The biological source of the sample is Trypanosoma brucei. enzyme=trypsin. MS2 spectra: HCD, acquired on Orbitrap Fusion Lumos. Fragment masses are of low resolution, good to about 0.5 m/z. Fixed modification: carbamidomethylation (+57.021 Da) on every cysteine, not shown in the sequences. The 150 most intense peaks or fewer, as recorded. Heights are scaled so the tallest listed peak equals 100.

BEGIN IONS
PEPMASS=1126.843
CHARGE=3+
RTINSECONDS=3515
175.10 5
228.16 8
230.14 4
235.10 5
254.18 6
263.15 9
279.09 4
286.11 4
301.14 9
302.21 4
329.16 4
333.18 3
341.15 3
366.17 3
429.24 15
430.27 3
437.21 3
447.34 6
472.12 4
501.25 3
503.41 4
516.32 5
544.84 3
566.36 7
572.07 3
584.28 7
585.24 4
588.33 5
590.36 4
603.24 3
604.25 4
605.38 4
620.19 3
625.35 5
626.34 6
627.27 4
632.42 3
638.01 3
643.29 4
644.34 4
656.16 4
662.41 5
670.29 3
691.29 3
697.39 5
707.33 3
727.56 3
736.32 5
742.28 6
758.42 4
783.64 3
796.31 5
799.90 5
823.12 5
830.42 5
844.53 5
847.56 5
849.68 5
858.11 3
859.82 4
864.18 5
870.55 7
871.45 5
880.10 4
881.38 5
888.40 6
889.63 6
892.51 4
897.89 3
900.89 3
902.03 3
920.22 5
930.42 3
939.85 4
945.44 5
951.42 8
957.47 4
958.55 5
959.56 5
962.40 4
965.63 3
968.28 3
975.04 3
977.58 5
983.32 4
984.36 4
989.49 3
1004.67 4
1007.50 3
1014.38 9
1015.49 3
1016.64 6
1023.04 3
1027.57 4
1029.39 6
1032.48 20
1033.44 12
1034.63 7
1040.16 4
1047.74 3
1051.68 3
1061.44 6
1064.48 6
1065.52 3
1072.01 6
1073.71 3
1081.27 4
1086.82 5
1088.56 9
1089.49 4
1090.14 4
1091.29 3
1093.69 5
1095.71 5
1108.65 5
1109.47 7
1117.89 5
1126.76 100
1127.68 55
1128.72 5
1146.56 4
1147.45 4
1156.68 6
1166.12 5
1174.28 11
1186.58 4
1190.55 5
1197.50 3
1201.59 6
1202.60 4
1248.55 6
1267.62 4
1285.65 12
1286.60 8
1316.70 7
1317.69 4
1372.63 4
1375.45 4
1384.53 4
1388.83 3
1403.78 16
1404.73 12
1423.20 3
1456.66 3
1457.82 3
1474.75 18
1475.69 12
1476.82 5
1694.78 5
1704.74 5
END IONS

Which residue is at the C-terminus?
That is phenylalanine (F).

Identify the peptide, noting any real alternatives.
YHQPSSTSGSPGVSTSDTQASDIEDFIHPSPF, probability 99%

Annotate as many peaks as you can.
263.15  y2
301.14  b2
429.24  b3
430.27  b3 isotope
447.34  y4
566.36  y5-H2O
584.28  y5
697.39  y6
844.53  y7
888.40  b8
945.44  b9
959.56  y8
1032.48  b10
1033.44  b10 isotope
1047.74  y19^2
1072.01  b31^3
1088.56  y9
1174.28  y22^2
1186.58  b12
1201.59  y10
1202.60  y10 isotope
1267.62  b13-H2O
1285.65  b13
1286.60  b13 isotope
1316.70  y11
1317.69  y11 isotope
1372.63  b14
1403.78  y12
1404.73  y12 isotope
1474.75  y13